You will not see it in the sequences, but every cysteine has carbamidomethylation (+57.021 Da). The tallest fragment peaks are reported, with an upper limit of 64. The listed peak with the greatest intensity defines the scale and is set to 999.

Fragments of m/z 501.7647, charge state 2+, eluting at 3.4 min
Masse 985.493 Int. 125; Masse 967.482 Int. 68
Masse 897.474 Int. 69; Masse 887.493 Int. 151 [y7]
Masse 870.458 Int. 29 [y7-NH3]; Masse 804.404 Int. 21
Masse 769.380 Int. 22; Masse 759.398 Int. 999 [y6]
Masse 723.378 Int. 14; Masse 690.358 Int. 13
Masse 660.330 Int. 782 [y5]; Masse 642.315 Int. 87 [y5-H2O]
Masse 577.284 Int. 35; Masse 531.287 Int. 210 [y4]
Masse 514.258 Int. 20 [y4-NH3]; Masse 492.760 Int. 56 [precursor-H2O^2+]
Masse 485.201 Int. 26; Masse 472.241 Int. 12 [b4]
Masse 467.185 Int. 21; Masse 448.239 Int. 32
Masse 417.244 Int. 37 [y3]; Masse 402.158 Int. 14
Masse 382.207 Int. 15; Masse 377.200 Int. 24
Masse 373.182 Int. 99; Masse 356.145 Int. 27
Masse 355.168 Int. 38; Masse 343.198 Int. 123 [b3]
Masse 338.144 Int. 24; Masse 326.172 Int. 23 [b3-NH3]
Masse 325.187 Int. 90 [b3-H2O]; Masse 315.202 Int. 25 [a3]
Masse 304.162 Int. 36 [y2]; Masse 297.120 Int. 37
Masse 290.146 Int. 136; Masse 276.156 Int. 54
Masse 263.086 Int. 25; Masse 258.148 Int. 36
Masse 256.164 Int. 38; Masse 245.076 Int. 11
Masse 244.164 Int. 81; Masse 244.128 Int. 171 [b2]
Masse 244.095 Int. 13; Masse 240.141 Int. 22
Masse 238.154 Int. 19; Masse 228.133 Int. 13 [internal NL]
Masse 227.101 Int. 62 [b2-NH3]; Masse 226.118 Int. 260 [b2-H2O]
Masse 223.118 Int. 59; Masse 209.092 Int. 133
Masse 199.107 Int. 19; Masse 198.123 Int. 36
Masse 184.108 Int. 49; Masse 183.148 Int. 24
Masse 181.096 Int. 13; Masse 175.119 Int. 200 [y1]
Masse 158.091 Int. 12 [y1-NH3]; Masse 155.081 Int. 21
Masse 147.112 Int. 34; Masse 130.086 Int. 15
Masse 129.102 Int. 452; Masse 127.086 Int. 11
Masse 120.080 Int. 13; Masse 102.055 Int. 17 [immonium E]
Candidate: DKVENLER - 99%
Elemental formula: C41H71N13O16
Error: +0.7 ppm
Explained intensity: 63%
Bonds covered: 7 of 7
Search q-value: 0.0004
Order not fixed by the main ion series: none

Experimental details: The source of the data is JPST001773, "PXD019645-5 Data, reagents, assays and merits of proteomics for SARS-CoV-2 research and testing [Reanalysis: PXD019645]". Digestion was done with trypsin. These spectra were measured on Orbitrap Fusion Lumos.